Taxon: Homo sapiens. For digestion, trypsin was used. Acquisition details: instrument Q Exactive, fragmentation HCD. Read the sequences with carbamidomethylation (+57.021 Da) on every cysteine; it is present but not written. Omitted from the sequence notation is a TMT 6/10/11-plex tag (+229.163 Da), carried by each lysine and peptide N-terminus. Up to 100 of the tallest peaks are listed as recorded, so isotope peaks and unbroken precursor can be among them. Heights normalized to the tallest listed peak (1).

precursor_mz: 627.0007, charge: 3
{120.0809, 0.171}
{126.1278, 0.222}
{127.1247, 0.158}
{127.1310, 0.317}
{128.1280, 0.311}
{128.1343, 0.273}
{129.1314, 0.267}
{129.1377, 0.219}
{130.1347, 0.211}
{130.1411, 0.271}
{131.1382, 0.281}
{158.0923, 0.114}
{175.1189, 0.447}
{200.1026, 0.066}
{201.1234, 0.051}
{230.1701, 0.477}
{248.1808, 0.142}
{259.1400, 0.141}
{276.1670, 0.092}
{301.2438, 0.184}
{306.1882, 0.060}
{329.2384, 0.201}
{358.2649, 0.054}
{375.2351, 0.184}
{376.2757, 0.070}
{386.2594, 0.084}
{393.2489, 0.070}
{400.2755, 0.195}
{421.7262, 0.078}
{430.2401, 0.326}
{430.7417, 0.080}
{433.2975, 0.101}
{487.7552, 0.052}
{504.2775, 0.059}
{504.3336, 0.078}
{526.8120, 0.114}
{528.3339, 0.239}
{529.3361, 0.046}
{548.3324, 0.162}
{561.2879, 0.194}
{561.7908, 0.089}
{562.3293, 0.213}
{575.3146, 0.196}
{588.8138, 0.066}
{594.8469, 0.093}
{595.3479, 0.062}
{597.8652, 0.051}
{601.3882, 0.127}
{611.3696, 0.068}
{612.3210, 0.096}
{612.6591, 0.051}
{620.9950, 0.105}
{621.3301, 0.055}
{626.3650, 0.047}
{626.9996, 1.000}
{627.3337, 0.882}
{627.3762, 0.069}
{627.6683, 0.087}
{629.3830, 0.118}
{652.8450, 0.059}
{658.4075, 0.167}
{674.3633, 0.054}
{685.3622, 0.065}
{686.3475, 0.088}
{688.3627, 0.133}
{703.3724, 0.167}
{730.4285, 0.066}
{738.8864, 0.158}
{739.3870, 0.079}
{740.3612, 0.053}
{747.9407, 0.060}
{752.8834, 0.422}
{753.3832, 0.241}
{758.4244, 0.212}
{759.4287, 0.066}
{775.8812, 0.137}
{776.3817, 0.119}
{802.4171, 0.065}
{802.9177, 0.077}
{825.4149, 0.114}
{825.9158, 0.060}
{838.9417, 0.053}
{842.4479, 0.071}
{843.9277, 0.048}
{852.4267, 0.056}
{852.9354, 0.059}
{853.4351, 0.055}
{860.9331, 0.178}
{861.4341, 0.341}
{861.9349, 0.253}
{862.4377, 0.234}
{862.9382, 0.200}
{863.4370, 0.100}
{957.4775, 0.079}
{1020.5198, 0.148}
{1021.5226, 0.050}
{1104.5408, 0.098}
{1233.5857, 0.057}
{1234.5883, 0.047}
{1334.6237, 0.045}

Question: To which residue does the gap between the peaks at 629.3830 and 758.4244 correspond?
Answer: The residue matching the gap of 129.0414 is glutamate (E), residue mass 129.0426.

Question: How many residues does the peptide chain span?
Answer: The peptide has 14 residues.

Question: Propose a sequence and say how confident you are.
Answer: VAQTEFDRQAEVTR - 99%

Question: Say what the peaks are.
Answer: 120.0809 immonium F | 126.1278 tag reporter | 127.1247 tag reporter | 127.1310 tag reporter | 128.1280 tag reporter | 128.1343 tag reporter | 129.1314 tag reporter | 129.1377 tag reporter | 130.1347 tag reporter | 130.1411 tag reporter | 131.1382 tag reporter | 158.0923 y1-NH3 | 175.1189 y1 | 200.1026 internal AQ | 201.1234 internal VT | 230.1701 cleaved tag | 259.1400 y2-NH3 | 276.1670 y2 | 301.2438 a1 | 329.2384 b1 | 375.2351 y3 | 400.2755 b2 | 421.7262 y7-NH3(2+) | 430.2401 y7(2+) | 430.7417 y7(2+) isotope | 487.7552 y8(2+) | 504.2775 y4 | 528.3339 b3 | 529.3361 b3 isotope | 561.2879 y9(2+) | 561.7908 y9(2+) isotope | 575.3146 y5 | 588.8138 b8(2+) | 601.3882 a4 | 611.3696 b4-H2O | 620.9950 precursor-H2O(3+) | 621.3301 precursor-H2O(3+) isotope | 626.9996 precursor(3+) | 627.3337 precursor(3+) isotope | 627.6683 precursor(3+) 2nd isotope | 629.3830 b4 | 652.8450 b9(2+) | 685.3622 y6-H2O | 686.3475 y6-NH3 | 688.3627 b10(2+) | 703.3724 y6 | 730.4285 a5 | 740.3612 y12(2+) | 752.8834 b11(2+) | 753.3832 b11(2+) isotope | 758.4244 b5 | 759.4287 b5 isotope | 775.8812 y13(2+) | 776.3817 y13(2+) isotope | 802.4171 b12(2+) | 802.9177 b12(2+) isotope | 842.4479 y7-NH3 | 843.9277 b13-H2O(2+) | 957.4775 y8-NH3 | 1020.5198 b7 | 1021.5226 b7 isotope | 1104.5408 y9-NH3 | 1233.5857 y10-NH3 | 1234.5883 y10-NH3 isotope | 1334.6237 y11-NH3

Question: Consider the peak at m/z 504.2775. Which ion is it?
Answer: It is y4 at m/z 504.2775: the last 4 residues (EVTR), charge 1+.

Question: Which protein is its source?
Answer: Endophilin-B2 (SH3GLB2, Q9NR46), residues 223 to 236.

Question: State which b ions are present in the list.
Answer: b1, b2, b3, b4, b5, b7, b8, b9, b10, b11 and b12.

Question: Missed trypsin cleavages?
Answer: Cleavage did not occur after R8; the total is 1.